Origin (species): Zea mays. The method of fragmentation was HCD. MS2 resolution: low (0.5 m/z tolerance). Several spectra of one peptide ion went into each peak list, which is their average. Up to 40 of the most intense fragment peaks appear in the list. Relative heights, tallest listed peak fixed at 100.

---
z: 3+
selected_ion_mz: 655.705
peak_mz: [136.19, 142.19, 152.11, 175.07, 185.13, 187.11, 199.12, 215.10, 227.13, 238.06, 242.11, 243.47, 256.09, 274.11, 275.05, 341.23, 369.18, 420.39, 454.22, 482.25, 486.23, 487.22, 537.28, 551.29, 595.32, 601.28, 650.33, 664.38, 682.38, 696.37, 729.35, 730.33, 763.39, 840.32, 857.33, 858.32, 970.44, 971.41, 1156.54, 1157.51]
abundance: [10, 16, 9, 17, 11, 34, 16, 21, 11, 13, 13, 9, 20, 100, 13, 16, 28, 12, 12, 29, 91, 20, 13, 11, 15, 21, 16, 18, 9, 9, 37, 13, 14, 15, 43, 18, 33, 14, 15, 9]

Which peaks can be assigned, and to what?
274.11: y2, 486.23: y4, 857.33: y7, 729.35: y6, 187.11: a2, 970.44: y8, 215.10: b2, 601.28: y5, 256.09: y2-H2O, 487.22: y4 13C, 858.32: y7 13C, 175.07: y1, 840.32: y7-NH3, 1156.54: y10, 971.41: y8 13C, 730.33: y6 13C, 1157.51: y10 13C, 696.37: b7

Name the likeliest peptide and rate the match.
LTPSALLLSVLQQDPDVR, 99%

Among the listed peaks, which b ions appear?
b2 and b7.

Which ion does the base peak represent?
You are looking at y2 at m/z 274.11, which corresponds to the last 2 residues (VR), charge 1+.

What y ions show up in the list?
y1, y2, y4, y5, y6, y7, y8 and y10.